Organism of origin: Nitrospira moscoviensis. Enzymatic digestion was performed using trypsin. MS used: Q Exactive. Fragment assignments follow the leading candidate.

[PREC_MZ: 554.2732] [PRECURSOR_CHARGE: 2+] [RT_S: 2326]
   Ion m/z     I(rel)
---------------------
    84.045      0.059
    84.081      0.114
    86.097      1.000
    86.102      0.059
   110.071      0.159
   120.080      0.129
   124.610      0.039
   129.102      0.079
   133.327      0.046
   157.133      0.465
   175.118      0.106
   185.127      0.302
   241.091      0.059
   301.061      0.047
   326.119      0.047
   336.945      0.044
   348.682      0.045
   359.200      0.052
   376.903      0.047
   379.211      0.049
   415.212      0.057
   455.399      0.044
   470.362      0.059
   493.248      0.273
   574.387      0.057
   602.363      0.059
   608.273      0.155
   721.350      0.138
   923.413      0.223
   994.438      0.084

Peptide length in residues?
Peptide length = 10 residues.

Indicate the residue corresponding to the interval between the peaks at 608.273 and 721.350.
Here the gap is 113.077, a match for leucine or isoleucine (L/I) with its residue mass of 113.084.

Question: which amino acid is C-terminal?
Arginine, i.e. R.

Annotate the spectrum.
ion	m/z
y1	175.12
y3	379.21
y4	493.25
y5	608.27
y6	721.35
y8	923.41
y9	994.44
b2	185.13
a2	157.13
imm(L/I)	86.10
imm(F)	120.08

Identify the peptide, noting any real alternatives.
#1 LASDIDNGFR, almost certain, 99%

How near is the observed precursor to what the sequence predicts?
The calculated m/z equals 554.2751; accordingly, the error equals -3.4 ppm.

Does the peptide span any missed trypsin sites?
No, none.

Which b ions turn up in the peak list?
b2.